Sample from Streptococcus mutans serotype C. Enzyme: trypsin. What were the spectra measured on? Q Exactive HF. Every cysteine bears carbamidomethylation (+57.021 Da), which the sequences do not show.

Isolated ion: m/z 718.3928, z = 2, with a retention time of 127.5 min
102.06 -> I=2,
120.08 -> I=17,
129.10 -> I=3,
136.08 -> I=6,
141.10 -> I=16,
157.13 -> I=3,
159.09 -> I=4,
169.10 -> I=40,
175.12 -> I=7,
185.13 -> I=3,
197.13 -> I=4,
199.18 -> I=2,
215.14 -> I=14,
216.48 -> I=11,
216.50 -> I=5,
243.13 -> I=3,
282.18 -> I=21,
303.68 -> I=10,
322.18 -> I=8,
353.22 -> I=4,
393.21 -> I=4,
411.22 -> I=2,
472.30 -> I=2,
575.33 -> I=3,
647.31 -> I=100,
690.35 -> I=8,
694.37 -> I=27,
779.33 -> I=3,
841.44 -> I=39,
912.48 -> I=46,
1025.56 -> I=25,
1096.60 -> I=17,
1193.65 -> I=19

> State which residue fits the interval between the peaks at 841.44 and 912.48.
The observed gap, 71.04, agrees with the residue mass of alanine (A), 71.04.

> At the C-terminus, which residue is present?
Residue: arginine (R).

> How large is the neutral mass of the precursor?
From (m/z − 1.00728) × 2 we get 1434.771 Da.

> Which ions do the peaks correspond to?
y1	175.12
y6	694.37
y7	841.44
y8	912.48
y9	1025.56
y10	1096.60
y11	1193.65
b2	243.13
b4	411.22
b3-H2O	322.18
b4-H2O	393.21
a1	102.06
a2	215.14
internal PA-CO	141.10
internal AL-CO	157.13
internal PA	169.10
internal AL	185.13
internal LPA	282.18
immonium F	120.08

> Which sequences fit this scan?
ELPALAFGLFAMR
Assignment confidence: 99%

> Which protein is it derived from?
Pyrimidine-nucleoside phosphorylase (IGS65_002650, A0AAX1K3S3), residues 341 to 353.

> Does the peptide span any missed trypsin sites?
No, none.

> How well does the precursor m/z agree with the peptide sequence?
Computed m/z 718.3919, giving +1.2 ppm error.

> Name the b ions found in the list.
b2 and b4.